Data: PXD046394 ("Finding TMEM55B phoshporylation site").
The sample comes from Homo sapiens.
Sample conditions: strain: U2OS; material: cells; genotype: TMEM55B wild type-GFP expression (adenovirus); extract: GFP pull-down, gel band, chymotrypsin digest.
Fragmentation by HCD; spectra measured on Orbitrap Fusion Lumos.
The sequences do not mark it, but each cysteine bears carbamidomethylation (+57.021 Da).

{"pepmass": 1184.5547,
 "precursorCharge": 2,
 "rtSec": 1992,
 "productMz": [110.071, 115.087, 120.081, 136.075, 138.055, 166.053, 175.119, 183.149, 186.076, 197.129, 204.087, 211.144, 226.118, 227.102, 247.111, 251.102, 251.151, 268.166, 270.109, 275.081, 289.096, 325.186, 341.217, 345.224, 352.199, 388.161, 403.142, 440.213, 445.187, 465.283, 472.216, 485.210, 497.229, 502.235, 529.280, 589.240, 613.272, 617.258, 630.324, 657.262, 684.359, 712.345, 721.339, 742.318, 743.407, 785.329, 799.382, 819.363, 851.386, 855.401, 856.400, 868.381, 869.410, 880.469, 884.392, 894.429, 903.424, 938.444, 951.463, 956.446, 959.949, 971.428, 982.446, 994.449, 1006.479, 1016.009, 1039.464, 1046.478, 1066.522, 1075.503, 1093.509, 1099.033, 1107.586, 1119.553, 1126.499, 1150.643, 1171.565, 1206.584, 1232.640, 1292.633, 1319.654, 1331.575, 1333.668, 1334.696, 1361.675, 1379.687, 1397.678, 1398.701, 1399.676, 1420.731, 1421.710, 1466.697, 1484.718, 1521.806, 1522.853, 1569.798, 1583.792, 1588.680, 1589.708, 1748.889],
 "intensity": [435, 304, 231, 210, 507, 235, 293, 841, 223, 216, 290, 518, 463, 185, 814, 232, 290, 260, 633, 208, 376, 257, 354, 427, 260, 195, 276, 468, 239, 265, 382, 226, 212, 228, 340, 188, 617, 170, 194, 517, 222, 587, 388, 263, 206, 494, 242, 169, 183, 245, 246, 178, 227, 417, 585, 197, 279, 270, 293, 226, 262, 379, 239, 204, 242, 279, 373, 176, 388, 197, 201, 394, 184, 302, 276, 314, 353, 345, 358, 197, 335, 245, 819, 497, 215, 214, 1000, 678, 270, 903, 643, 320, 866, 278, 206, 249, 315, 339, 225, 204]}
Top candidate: GDPLGGCQVSPEGYAHLTHLLM(+15.99), probability 95%
Precursor error: -1.6 ppm
Matched intensity: 33%
Bonds covered: 12 of 21
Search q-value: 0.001
Fragment assignments:
166.053	y1
529.280	y4
630.324	y5
743.407	y6
880.469	y7
1397.678	y12
1484.718	y13
1583.792	y14
270.109	b3
440.213	b5
497.229	b6
657.262	b7
785.329	b8
884.392	b9
971.428	b10
465.283	y4-CH4SO
1107.586	y10-CH4SO
1379.687	y12-H2O
1466.697	y13-H2O
956.446	y17-NH3^2+
1093.509	b21-NH3^2+
856.400	a9
268.166	int(PLG)
275.081	int(GGC)
325.186	int(PLGG)
352.199	int(HLT)
403.142	int(GGCQ)
445.187	int(GCQV)
613.272	int(PLGGCQ)
110.071	imm(H)
136.075	imm(Y)